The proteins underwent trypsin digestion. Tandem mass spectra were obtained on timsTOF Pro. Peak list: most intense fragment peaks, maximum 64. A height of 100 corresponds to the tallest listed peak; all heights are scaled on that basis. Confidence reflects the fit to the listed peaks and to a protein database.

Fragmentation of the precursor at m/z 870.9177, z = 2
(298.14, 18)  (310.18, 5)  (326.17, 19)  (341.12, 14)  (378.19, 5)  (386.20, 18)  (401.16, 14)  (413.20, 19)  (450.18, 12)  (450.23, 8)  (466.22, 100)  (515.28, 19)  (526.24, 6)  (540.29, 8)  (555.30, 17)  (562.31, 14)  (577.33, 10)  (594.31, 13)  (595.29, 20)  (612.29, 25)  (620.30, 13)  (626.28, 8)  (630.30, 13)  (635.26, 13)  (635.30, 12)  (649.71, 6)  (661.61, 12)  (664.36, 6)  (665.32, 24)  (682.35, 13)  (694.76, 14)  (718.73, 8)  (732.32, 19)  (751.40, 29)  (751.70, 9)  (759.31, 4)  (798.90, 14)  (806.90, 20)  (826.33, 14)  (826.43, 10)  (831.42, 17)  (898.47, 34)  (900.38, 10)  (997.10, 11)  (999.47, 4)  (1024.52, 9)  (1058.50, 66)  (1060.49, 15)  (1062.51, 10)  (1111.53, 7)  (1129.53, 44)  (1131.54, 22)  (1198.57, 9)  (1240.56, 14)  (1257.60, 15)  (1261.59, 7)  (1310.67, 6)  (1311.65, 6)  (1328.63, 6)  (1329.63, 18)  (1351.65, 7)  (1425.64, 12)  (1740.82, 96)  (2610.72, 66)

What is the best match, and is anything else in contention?
EPVSAQAC[Carbamidomethyl]FSSLYGPK
Est. probability: 99%

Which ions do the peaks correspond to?
326.17: b3
386.20: internal VSAQ
413.20: b4
466.22: b5-H2O
577.33: y5
612.29: b6
620.30: y11-H2O++
664.36: y6
665.32: b7-H2O
751.40: y7
826.33: b8-NH3
898.47: y8
1058.50: y9
1111.53: y10-H2O
1129.53: y10
1240.56: y11-NH3
1257.60: y11
1328.63: y12
1740.82: prec